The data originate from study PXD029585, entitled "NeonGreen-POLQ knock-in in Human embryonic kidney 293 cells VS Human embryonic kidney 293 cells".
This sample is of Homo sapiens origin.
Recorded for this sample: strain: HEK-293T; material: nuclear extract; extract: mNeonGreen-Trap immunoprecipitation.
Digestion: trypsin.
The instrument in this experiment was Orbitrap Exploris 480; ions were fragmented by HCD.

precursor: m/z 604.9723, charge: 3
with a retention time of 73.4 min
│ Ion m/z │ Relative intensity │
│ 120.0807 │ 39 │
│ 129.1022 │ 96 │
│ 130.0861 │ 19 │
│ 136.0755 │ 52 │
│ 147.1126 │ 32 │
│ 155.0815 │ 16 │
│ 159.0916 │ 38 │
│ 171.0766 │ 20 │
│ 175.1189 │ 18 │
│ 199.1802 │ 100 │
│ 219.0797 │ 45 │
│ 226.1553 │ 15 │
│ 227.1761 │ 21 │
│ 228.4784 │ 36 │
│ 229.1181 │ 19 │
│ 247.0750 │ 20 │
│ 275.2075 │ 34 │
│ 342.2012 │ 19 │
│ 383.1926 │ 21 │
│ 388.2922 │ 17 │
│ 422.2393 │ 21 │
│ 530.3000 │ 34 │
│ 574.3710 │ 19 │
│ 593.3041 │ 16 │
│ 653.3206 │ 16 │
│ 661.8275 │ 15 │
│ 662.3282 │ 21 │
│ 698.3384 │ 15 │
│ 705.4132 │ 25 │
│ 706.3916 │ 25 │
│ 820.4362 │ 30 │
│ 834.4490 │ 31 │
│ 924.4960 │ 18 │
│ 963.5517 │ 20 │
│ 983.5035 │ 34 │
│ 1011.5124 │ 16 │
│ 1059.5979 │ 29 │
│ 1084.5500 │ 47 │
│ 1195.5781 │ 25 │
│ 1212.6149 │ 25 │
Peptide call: ILDMQQTYDMWLKK [99%]
Mass error: +0.0 ppm
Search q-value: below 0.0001
Measured neutral mass: 1811.895 Da
Annotated peaks: y1 +K (147.1126); y2 +K (275.2075); y3 +L (388.2922); y4 +W (574.3710); y5 +M (705.4132); y6 +D (820.4362); y7 +Y (983.5035); y8 +T (1084.5500); y9 +Q (1212.6149); b2 +IL (227.1761); b3 +D (342.2012); y1-H2O (129.1022); y1-NH3 (130.0861); y9-NH3 (1195.5781); y10-H2O²⁺ (661.8275); y10-NH3²⁺ (662.3282); a2 (199.1802); int. DM-CO (219.0797); int. LD (229.1181); int. DM (247.0750); immonium Y (136.0755); immonium W (159.0916)
Probably mixed in: KLPPGGIPGIDLSDPKQLAEFAR/4 at m/z 605.59, with y1 (175.1189); y5 (593.3041); y6 (706.3916); y7 (834.4490); y9 (1059.5979)